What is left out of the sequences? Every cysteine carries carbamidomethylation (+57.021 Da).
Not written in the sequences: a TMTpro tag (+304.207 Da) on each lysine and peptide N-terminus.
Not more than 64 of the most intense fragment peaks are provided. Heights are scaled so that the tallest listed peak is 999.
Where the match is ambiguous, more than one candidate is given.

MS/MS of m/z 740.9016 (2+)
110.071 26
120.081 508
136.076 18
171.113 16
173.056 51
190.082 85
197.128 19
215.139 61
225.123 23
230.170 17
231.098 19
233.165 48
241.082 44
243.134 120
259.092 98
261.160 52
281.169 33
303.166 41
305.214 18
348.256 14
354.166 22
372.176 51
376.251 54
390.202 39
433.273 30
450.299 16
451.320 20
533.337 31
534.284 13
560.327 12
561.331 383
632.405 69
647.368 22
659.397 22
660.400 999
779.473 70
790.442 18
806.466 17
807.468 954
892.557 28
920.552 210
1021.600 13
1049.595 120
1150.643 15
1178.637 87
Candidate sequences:
* AGQVFLEELGN - 0.99
Precursor error: -0.5 ppm
Matched intensity: 95%
Backbone bonds with an ion: 9 of 10
Protein: 2',3'-cyclic-nucleotide 3'-phosphodiesterase (Cnp, P13233)
Organism: Rattus norvegicus
Precursor neutral mass: 1479.789 Da
Peaks accounted for: {"imm(F)": 120.08, "internal LG": 171.11, "y(2)-NH3": 173.06, "y(2)": 190.08, "internal LE-CO": 215.14, "internal LE-H2O": 225.12, "internal EE-CO": 231.10, "internal FL-CO": 233.17, "internal EE-H2O": 241.08, "internal LE": 243.13, "internal EE": 259.09, "internal FL": 261.16, "y(3)": 303.17, "tag ion": 305.21, "a(1)": 348.26, "internal LEE-H2O": 354.17, "internal LEE": 372.18, "b(1)": 376.25, "internal FLE": 390.20, "b(2)": 433.27, "a(3)": 533.34, "b(3)": 561.33, "a(4)": 632.41, "b(4)": 660.40, "a(5)": 779.47, "b(5)-NH3": 790.44, "b(5)": 807.47, "a(6)": 892.56, "b(6)": 920.55, "a(7)": 1021.60, "b(7)": 1049.60, "a(8)": 1150.64, "b(8)": 1178.64}

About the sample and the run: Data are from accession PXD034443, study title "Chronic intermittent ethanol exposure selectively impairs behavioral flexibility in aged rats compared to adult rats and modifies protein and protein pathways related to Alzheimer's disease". Derived from Rattus norvegicus. Enzyme: trypsin. These spectra were measured on Q Exactive HF.